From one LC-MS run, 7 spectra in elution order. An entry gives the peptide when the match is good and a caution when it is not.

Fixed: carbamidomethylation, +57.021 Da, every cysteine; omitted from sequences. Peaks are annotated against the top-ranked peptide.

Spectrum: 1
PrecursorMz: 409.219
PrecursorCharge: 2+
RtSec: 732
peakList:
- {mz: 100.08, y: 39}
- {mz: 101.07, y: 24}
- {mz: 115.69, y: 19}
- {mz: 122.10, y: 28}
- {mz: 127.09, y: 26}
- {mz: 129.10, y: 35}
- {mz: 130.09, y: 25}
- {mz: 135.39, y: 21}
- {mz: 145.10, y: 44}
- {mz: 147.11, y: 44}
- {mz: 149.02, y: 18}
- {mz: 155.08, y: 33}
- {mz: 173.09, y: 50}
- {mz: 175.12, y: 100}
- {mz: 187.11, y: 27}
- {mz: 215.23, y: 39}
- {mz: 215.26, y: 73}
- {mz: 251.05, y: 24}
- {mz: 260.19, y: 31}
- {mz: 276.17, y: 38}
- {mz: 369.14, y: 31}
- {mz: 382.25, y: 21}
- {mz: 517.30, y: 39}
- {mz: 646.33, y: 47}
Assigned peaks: -
Peptide: unknown

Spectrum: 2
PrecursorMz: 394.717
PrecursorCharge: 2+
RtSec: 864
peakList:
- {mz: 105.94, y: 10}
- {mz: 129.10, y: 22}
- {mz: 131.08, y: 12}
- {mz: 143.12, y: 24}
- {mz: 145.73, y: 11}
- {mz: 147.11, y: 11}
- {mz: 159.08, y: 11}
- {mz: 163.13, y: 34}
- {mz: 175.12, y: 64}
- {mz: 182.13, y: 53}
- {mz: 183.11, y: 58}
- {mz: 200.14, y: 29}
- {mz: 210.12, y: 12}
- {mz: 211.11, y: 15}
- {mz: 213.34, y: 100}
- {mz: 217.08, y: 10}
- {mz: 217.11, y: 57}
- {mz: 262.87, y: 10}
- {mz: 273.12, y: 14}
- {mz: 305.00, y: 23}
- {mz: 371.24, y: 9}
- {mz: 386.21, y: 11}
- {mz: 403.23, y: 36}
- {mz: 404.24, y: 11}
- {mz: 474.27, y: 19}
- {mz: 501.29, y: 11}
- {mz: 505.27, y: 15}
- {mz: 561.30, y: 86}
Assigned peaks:
- 175.12: y1
- 403.23: y3
- 474.27: y4
- 561.30: y5
- 386.21: b4
- 273.12: y2-17
- 210.12: b2-18
- 211.11: b2-17
- 200.14: a2
Peptide: QVSALDR (prob. 0.80)

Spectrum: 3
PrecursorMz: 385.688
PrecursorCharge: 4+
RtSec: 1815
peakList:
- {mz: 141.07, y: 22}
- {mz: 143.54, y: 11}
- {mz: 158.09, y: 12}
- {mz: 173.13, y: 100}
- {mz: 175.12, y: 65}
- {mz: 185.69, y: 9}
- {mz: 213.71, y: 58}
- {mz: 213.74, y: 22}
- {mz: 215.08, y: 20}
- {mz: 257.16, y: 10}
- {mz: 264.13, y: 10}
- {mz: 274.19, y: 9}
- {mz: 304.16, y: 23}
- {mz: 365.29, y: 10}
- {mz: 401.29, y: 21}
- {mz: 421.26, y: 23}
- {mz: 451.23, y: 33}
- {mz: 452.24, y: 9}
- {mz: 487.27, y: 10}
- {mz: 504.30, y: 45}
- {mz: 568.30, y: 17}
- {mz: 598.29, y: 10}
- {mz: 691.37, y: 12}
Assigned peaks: -
Peptide: unidentified

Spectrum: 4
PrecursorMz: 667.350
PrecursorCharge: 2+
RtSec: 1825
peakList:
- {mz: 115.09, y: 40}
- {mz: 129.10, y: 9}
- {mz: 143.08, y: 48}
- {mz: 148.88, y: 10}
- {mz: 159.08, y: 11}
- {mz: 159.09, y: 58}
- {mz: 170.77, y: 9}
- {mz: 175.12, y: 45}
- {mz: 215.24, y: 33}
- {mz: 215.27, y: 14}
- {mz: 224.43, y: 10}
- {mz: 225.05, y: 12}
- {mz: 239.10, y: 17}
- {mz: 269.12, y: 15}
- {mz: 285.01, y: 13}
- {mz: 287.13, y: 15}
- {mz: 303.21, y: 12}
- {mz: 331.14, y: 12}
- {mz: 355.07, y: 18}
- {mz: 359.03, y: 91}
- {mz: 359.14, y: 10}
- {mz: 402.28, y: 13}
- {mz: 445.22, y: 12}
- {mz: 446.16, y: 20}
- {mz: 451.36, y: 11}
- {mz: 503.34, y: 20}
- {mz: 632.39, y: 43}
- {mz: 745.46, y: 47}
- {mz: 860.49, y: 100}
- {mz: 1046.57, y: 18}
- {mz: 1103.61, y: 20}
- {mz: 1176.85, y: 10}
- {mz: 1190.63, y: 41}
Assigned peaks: -
Peptide: no reliable match
Part of the spectrum fits: AASGWDIETVKR (2+), giving b2 143.08, y1 175.12, b4 287.13, y2 303.21, y3 402.28, y6 745.46, y7 860.49, y8 1046.57

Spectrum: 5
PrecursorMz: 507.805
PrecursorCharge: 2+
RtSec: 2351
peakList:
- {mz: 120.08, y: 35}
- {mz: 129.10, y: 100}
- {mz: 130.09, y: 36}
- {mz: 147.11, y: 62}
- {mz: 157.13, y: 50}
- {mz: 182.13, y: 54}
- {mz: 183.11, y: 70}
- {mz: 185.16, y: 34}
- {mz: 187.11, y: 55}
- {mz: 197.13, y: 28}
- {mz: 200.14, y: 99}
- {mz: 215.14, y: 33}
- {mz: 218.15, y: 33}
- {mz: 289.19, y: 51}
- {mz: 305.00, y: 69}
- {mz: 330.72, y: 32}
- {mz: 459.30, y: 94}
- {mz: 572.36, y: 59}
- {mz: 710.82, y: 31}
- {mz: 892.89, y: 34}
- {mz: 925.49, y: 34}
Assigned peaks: -
Peptide: unidentified

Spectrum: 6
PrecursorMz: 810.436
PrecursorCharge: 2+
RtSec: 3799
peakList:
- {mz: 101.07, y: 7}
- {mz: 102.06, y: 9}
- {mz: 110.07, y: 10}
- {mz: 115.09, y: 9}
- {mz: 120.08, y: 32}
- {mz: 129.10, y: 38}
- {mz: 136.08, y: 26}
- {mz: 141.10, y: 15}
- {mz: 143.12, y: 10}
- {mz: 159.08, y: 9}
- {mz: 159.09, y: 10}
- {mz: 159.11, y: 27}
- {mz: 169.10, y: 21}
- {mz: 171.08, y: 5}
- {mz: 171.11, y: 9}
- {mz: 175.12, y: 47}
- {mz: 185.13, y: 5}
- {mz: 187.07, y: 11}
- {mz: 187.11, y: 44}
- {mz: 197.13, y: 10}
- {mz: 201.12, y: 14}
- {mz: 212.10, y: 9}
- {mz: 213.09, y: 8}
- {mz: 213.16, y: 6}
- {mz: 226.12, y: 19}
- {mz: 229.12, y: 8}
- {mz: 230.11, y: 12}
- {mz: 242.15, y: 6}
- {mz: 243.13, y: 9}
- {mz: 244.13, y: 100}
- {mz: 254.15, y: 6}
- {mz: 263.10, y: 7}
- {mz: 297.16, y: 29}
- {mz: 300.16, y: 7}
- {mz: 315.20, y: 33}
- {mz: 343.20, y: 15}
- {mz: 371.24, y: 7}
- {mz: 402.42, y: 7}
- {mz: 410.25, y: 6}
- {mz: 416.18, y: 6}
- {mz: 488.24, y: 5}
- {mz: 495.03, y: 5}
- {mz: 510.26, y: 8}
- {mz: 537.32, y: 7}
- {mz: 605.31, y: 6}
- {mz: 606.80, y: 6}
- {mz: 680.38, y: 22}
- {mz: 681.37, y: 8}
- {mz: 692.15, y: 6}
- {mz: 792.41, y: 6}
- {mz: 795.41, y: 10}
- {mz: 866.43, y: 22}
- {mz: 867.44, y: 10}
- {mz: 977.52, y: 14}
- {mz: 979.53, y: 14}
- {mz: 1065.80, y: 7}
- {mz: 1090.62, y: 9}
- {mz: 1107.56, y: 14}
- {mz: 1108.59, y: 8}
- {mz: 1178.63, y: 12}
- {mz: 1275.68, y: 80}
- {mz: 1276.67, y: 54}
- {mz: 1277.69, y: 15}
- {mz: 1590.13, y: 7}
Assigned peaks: -
Peptide: no reliable match

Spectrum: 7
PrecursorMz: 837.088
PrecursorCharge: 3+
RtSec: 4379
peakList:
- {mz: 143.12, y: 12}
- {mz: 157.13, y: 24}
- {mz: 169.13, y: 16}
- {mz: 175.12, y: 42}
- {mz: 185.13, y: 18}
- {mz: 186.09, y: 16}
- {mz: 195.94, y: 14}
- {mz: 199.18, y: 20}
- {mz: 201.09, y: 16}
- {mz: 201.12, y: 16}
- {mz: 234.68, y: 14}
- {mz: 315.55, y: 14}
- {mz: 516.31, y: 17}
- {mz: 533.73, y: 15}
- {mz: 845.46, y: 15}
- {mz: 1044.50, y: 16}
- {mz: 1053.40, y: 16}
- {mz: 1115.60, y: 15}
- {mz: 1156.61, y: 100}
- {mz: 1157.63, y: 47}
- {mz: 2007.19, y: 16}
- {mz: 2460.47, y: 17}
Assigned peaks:
- 175.12: y1
- 516.31: y4
- 845.46: y7
- 1156.61: y10
- 185.13: b2
- 157.13: a2
- 186.09: internal QG
- 201.12: internal LS
Peptide: LAQGELSTSDDHVPVDITDLLDR (prob. 0.60)

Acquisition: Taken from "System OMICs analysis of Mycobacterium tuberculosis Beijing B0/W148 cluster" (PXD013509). Source organism: Mycobacterium tuberculosis. Sample conditions: material: cells; medium: Middlebrook 7H9 with OADC; extract: whole-cell lysate, in-gel trypsin digest. Digested with trypsin. The measurements were made on Q Exactive.